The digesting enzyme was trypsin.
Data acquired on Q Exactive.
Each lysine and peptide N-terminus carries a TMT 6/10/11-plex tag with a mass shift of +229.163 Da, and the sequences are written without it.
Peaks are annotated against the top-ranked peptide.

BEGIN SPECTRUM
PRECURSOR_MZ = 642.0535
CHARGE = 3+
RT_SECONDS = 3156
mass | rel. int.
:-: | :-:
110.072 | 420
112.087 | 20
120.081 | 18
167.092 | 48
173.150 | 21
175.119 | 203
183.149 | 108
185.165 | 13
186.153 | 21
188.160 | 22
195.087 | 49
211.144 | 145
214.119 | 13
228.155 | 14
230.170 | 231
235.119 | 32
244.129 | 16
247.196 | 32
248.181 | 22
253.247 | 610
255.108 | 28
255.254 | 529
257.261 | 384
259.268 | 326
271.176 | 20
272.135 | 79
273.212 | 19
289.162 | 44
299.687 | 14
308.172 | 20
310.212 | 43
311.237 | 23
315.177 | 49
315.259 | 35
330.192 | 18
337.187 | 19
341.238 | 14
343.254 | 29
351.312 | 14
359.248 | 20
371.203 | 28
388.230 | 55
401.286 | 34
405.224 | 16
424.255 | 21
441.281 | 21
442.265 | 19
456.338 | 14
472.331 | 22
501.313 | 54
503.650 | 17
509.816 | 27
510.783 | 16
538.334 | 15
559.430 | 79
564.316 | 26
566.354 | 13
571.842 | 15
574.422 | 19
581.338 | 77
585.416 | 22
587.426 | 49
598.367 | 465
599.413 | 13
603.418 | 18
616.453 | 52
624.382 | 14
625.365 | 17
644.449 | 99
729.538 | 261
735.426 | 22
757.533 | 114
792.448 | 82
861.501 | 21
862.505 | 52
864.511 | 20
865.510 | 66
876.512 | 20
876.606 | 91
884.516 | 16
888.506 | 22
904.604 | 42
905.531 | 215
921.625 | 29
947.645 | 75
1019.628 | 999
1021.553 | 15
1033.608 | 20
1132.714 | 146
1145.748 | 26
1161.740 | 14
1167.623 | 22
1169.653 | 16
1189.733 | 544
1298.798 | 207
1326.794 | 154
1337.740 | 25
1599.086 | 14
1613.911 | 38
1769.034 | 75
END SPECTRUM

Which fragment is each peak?
175.119 y1+ +R | 289.162 y2+ +N | 388.230 y3+ +V | 501.313 y4+ +L | 598.367 y5+ +P | 299.687 y5++ | 735.426 y6+ +H | 792.448 y7+ +G | 905.531 y8+ +L | 510.783 y9++ +D | 1167.623 y10+ +F | 1337.740 y12+ +GL | 587.426 b1+ +K | 644.449 b2+ +G | 757.533 b3+ +L | 904.604 b4+ +F | 1019.628 b5+ +D | 1132.714 b6+ +L | 1189.733 b7+ +G | 1326.794 b8+ +H | 272.135 y2-NH3+ | 371.203 y3-NH3+ | 581.338 y5-NH3+ | 888.506 y8-NH3+ | 559.430 a1+ | 616.453 a2+ | 729.538 a3+ | 876.606 a4+ | 1161.740 a7+ | 1298.798 a8+ | 167.092 internal GH-CO | 183.149 internal PL-CO | 195.087 internal GH | 211.144 internal PL | 214.119 internal VN | 235.119 internal HP | 308.172 internal LGH | 310.212 internal PLV | 405.224 internal LGHP | 424.255 internal PLVN | 110.072 imm. H | 112.087 imm. R-NH3 | 120.081 imm. F | 230.170 whole tag

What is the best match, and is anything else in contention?
KGLFDLGHPLVNR
Probability: 99%

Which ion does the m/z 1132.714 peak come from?
At m/z 1132.714: b6+, corresponding to the first 6 residues (KGLFDL), charge 1+.

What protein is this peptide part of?
Outer envelope pore protein 16-2, chloroplastic (KIW84_014402, A0A9D5GZ63, Pisum sativum), residues 47 to 59 (other genes whose proteins hold it: 1).

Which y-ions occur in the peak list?
y1, y2, y3, y4, y5, y6, y7, y8, y9, y10 and y12.

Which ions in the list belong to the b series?
b1, b2, b3, b4, b5, b6, b7 and b8.